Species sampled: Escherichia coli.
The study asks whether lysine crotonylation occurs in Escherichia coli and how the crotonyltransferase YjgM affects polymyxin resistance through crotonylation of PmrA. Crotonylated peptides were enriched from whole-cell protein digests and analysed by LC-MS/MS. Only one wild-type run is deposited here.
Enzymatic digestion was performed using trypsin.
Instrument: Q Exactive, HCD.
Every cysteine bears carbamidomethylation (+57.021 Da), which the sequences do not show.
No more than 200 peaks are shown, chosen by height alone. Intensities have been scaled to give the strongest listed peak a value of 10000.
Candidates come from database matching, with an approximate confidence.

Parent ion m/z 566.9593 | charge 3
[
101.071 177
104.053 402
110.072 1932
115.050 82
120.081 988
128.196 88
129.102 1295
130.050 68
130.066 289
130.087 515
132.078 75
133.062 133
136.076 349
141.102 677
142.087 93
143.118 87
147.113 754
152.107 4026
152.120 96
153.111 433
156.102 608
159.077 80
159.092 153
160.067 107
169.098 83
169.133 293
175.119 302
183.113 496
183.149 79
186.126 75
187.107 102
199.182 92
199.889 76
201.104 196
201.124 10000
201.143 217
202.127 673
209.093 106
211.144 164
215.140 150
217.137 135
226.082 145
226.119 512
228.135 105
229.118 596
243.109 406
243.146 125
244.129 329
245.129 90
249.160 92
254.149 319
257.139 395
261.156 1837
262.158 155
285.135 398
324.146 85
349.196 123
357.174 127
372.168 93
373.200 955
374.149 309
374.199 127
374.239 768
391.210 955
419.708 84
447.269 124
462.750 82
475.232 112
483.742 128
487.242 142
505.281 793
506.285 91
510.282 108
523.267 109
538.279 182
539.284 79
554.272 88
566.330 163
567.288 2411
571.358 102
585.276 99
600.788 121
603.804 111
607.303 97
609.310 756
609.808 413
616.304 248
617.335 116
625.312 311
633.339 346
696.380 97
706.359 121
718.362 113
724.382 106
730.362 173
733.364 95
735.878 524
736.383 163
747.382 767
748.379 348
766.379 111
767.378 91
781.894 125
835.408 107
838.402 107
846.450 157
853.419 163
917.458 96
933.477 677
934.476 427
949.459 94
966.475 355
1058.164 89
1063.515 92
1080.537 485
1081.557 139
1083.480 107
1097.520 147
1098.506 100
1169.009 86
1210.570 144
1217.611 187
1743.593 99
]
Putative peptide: DIGK(cr)HFSVNQMINK - confident, 99%
Chemical formula: C75H119N21O22S; Share of listed intensity explained: 60%; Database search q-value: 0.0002; Taxon: Escherichia coli; Measured neutral mass: 1697.856 Da; Residues the ladder does not order: D1-I2, G3-K4, H5-F6
Annotated peaks: immonium Q 101.07, immonium M 104.05, immonium H 110.07, immonium F 120.08, y1-H2O 129.10, y1-NH3 130.09, y1 147.11, internal-SV-H2O 169.10, internal-SV 187.11, a2 201.12, a2 iso1 202.13, internal-IN 228.14, b2 229.12, internal-NQ 243.11, y2-H2O 243.15, y2-NH3 244.13, internal-GK(cr) 254.15, internal-HF-CO 257.14, y2 261.16, y2 iso1 262.16, internal-HF 285.14, internal-HFS 372.17, internal-NQM 374.15, y3 374.24, internal-GK(cr)H 391.21, y4 505.28, y4 iso1 506.29, internal-GK(cr)HF 538.28, internal-GK(cr)HF iso1 539.28, y10^2 609.31, y10^2 iso1 609.81, y5 633.34, y6-NH3 730.36, y12^2 735.88, y12^2 iso1 736.38, y6 747.38, y6 iso1 748.38, b7-H2O 835.41, y7 846.45, b7 853.42, y8 933.48, y8 iso1 934.48, y9-NH3 1063.52, y10 1217.61